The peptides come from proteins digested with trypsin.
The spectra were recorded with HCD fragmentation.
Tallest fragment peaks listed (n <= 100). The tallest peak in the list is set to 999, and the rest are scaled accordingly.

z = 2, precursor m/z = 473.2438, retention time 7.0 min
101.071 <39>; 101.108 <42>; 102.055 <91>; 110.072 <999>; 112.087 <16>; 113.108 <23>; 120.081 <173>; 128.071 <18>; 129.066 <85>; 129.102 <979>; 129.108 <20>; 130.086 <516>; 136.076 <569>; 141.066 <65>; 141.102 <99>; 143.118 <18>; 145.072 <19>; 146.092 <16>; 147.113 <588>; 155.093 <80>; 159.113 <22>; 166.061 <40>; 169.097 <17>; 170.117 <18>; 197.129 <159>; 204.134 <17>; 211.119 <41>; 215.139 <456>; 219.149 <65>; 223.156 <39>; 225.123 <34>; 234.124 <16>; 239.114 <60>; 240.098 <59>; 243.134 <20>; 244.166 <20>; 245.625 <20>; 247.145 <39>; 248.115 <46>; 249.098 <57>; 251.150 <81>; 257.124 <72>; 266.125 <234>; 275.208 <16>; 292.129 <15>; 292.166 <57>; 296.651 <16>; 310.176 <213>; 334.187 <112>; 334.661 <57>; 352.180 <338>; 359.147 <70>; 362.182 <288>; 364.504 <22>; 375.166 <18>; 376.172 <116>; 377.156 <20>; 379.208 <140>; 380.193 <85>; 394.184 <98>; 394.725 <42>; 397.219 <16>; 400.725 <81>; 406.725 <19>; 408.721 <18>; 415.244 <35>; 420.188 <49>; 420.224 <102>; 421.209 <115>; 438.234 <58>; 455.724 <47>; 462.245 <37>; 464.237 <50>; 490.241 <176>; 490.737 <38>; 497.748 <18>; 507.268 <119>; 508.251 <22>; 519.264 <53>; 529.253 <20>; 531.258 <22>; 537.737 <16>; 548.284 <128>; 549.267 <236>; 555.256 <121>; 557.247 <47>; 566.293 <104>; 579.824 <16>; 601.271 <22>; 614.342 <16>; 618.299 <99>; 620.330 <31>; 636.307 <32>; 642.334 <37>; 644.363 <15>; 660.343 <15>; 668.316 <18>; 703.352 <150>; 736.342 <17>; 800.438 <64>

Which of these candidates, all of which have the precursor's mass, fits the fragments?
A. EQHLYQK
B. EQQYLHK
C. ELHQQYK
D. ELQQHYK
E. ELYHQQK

Option: C; peptide: ELHQQYK.

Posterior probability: 0.99
Fragment matches: {"Imm-H": 110.072, "y1-H2O+": 129.102, "y1+": 147.113, "Imm-Y": 136.076, "y1-NH3+": 130.086, "a2+": 215.139, "y5++": 352.180, "b3-H2O+": 362.182, "y4-NH3+": 549.267, "int(HQ)": 266.125, "y2+": 310.176, "b4-H2O+": 490.241, "y5+": 703.352, "int(LHQ)": 379.208, "y4-H2O+": 548.284, "int(LHQQ)": 507.268, "y3-NH3+": 421.209, "y4+": 566.293, "y3-H2O+": 420.224, "b5-H2O+": 618.299, "int(HQQ)": 394.184, "a1+": 102.055, "b3+": 380.193, "int(LH)": 251.150, "int(QQ)": 257.124, "y3+": 438.234, "y2-H2O+": 292.166, "precursor-H2O++": 464.237, "int(QQY)": 420.188, "int(HQQY)": 557.247, "Imm-K": 101.108, "int(LH-CO)": 223.156, "Imm-Q": 101.071, "b2-H2O+": 225.123, "b5+": 636.307, "b4+": 508.251, "b4-H2O++": 245.625, "b2+": 243.134, "y6++": 408.721, "int(QY)": 292.129}